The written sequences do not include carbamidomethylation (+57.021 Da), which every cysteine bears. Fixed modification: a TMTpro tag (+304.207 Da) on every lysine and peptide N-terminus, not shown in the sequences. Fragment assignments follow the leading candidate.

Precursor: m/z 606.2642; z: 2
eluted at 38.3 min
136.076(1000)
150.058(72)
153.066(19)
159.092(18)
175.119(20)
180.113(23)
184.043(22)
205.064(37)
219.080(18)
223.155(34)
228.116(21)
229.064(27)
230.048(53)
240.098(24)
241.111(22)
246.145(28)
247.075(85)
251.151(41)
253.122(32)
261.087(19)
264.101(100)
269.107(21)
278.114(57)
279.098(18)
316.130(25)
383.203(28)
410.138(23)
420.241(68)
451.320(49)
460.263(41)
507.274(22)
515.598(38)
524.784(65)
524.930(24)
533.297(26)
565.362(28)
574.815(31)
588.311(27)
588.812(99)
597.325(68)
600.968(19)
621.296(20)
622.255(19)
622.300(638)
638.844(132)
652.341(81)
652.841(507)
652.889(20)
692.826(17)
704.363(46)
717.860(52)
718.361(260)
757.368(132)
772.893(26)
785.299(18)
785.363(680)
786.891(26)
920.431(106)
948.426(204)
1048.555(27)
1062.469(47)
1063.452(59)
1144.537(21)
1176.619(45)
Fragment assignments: 136.08 (imm. Y), 150.06 (y1+), 247.08 (y2-NH3+), 264.10 (y2+), 278.11 (int. YN), 279.10 (int. DY), 410.14 (y3-NH3+), 420.24 (b1+), 507.27 (b2+), 622.30 (b3+), 757.37 (a4+), 785.36 (b4+), 920.43 (a5+), 948.43 (b5+), 1062.47 (b6+)
Top hit: DSDYYNM
Match confidence: confident
Runners-up: none found
Modifications: only the fixed ones | Calculated mass: 1210.5137 Da | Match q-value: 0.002 | From protein: AP-2 complex subunit beta (Ap2b1, Q9DBG3) | Position in protein: 273-279 | Observed mass: 1210.514 Da

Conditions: Derived from Mus musculus. Conditions of this sample: extract: streptavidin-enriched biotinylated proteins; fraction: fraction 2. For digestion, trypsin was used. Fragmentation used: HCD.